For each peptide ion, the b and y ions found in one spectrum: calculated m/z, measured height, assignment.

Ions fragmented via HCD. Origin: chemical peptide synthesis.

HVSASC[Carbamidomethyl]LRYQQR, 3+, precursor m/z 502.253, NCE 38
175.119	150	y1
237.135	210	b2
303.178	30	y2
431.236	40	y3
432.246	30	y6^2
512.261	10	y7^2
555.777	20	y8^2
591.296	70	y9^2
594.299	140	y4
634.812	999	y10^2
684.346	589	y11^2

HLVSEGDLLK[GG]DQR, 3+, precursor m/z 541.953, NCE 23
175.119	120	y1
251.150	230	b2
303.178	639	y2
330.675	210	y4^2
350.219	60	b3
369.674	40	b7^2
387.217	330	y5^2
418.204	440	y3
426.217	150	b8^2
443.759	420	y6^2
482.759	130	b9^2
529.783	70	y8^2
566.293	130	b5
603.828	170	b10^2
623.315	60	b6
637.820	120	y10^2
660.342	969	y4
661.341	999	b11^2
687.355	420	y11^2
725.370	80	b12^2
738.342	779	b7
743.897	150	y12^2
773.426	420	y5
851.426	799	b8
886.510	40	y6
964.510	290	b9

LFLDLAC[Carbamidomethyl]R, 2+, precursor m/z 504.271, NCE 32
175.119	40	y1
261.160	400	b2
335.150	40	y2
374.244	10	b3
406.187	150	y3
489.271	20	b4
519.271	360	y4
634.298	559	y5
747.382	999	y6
894.450	200	y7

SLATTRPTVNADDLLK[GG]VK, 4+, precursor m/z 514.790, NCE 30
147.113	210	y1
201.123	809	b2
246.181	290	y2
272.160	130	b3
301.205	70	y4^2
357.747	40	y5^2
364.208	20	b7^2
373.208	40	b4
414.732	20	b8^2
464.267	20	b9^2
472.774	20	y7^2
488.319	999	y3
508.293	20	y8^2
521.288	80	b10^2
556.807	100	b11^2
565.314	20	y9^2
601.403	999	y4
614.320	60	b12^2
619.346	50	y16^3
630.357	90	b6
671.833	80	b13^2
713.899	20	y12^2
714.487	210	y5
727.410	300	b7
828.457	30	b8
829.514	270	y6
842.473	210	y14^2
892.997	40	y15^2
927.526	90	b9
928.515	50	y16^2
944.541	220	y7
1015.578	80	y8
1041.569	20	b10
1112.606	20	b11
1129.621	50	y9
1342.660	60	b13

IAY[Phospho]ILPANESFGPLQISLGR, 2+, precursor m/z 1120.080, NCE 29
175.119	20	y1
185.128	40	b2
232.140	80	y2
345.224	40	y3
428.158	729	b3
432.257	190	y4
541.242	989	b4
545.341	100	y5
654.326	290	b5
673.399	50	y6
751.379	20	b6
793.420	160	y15^2
822.416	20	b7
849.962	80	y16^2
883.536	90	y8
936.459	10	b8
940.557	210	y9
1065.502	20	b9
1087.626	80	y10
1174.658	130	y11
1303.700	60	y12
1417.743	60	y13
1488.781	50	y14
1585.833	999	y15
1698.917	100	y16
1812.001	20	y17

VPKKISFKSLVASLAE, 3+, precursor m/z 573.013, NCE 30
148.060	999	y1
197.128	50	b2
219.098	819	y2
325.223	50	b3
332.182	30	y3
564.861	90	b10^2
566.402	50	b5
614.395	130	b11^2
649.913	210	b12^2
653.434	20	b6
693.429	749	b13^2
749.971	599	b14^2
785.490	350	b15^2
800.503	60	b7
1128.714	30	b10
1227.782	30	b11
1298.819	20	b12

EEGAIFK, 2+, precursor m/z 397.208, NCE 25
147.113	350	y1
239.655	10	y4^2
259.092	50	b2
268.166	40	y5^2
294.181	939	y2
407.265	519	y3
478.302	100	y4
535.324	999	y5
664.366	70	y6

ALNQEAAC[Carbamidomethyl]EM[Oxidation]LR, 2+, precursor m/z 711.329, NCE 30
175.119	170	y1
185.128	300	b2
288.203	40	y2
299.171	220	b3
427.230	120	b4
435.238	50	y3
556.273	120	b5
564.281	210	y4
619.269	40	y10^2
675.811	40	y11^2
724.312	490	y5
795.349	609	y6
866.386	999	y7
995.428	629	y8
1123.487	260	y9
1237.530	120	y10

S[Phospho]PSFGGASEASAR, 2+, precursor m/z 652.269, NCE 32
175.119	80	y1
246.156	20	y2
265.058	130	b2
352.090	50	b3
404.225	80	y4
533.268	50	y5
568.770	40	y12^2
620.300	200	y6
691.337	100	y7
748.358	420	y8
805.380	999	y9
952.448	679	y10
1039.480	120	y11

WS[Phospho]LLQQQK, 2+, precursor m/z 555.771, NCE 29
147.113	709	y1
275.171	240	y2
354.085	200	b2
403.230	260	y3
531.289	709	y4
644.373	999	y5
757.457	569	y6
924.455	410	y7

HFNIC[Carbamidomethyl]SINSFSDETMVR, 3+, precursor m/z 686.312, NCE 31
175.119	190	y1
274.187	30	y2
285.135	110	b2
399.178	170	b3
405.228	90	y3
506.276	220	y4
512.262	240	b4
537.245	150	b9^2
635.318	240	y5
672.292	230	b5
750.345	340	y6
759.324	390	b6
837.377	999	y7
872.408	230	b7
984.445	320	y8
986.451	180	b8
1071.478	280	y9
1073.483	120	b9
1185.521	370	y10